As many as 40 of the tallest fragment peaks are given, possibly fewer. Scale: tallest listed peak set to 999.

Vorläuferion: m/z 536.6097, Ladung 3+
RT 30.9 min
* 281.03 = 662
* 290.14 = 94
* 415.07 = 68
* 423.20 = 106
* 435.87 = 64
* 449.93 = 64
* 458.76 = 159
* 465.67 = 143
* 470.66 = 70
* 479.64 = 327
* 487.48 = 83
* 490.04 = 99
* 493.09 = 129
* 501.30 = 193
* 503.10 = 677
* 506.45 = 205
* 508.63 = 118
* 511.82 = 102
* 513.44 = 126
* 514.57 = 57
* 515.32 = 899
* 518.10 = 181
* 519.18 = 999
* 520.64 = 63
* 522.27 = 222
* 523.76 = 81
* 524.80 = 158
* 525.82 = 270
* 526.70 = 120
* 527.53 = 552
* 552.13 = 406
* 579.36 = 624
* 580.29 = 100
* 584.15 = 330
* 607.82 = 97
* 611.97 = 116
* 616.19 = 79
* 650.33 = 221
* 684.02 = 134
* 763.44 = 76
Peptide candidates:
  [Carbamyl]-MQKEITALAPSTM[Oxidation]K - 20%
  [Carbamyl]-MQKEITALAP[Oxidation]STMK - 10%
The peaks do not settle the modification site.
Observed mass: 1606.807 Da
Labelled peaks, taking the likeliest candidate:
b4++: 281.03
y5++: 290.14
b7++: 423.20
b8-H2O++: 470.66
b8++: 479.64
b9-H2O++: 506.45
b9++: 515.32
y10++: 524.80
y5: 579.36
y5 isotope: 580.29
y6: 650.33
y7: 763.44

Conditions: The material is from Mus musculus. The digesting enzyme was trypsin. The mass spectrometer was LTQ Orbitrap Elite. Fragment m/z values are accurate only to about 0.5.